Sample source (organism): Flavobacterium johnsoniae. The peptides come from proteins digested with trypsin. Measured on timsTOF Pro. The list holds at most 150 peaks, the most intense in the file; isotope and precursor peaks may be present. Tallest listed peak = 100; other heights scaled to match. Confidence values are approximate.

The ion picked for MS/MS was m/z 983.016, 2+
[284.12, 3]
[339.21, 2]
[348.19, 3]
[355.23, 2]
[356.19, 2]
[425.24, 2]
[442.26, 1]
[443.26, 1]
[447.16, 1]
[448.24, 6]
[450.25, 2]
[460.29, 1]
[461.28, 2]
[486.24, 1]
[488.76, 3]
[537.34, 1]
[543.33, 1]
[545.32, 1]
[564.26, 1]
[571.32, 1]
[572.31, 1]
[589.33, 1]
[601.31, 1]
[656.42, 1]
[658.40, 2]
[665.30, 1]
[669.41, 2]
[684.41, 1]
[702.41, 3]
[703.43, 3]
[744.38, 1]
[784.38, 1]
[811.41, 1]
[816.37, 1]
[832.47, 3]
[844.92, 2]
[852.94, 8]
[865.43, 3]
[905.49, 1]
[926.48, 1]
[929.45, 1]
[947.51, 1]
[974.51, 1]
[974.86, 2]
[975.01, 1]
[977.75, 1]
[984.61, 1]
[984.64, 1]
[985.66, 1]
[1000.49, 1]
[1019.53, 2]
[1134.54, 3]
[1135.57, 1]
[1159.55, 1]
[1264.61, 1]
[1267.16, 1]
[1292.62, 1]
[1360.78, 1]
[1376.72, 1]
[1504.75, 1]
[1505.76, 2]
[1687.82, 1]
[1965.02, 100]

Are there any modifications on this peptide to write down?
Nope.

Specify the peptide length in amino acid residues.
Residues: 17.

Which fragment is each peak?
448.24 [y4]; 905.49 [y8]; 1019.53 [y9]; 1134.54 [y10]; 1504.75 [y13]; 852.94 [y15++]; 926.48 [y16++]; 348.19 [b3]; 461.28 [b4]; 589.33 [b5]; 702.41 [b6]; 744.38 [y13-NH3++]; 1687.82 [y15-NH3]; 443.26 [b4-H2O]; 571.32 [b5-H2O]; 572.31 [b5-NH3]; 684.41 [b6-H2O]; 929.45 [b8-NH3]; 865.43 [b15-H2O++]; 974.51 [parent-NH3++]; 1965.02 [parent]; 355.23 [internal LQL]; 442.26 [internal SLQL]; 975.01 [parent-NH3++ isotope]; 1505.76 [y13 isotope]

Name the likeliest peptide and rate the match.
LFSLQLEDNSEKIETAK [0.99]

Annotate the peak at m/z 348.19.
m/z 348.19 is assigned as b3, that is, the first 3 residues (LFS), charge 1+.

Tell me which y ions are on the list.
y4, y8, y9, y10, y13, y15 and y16.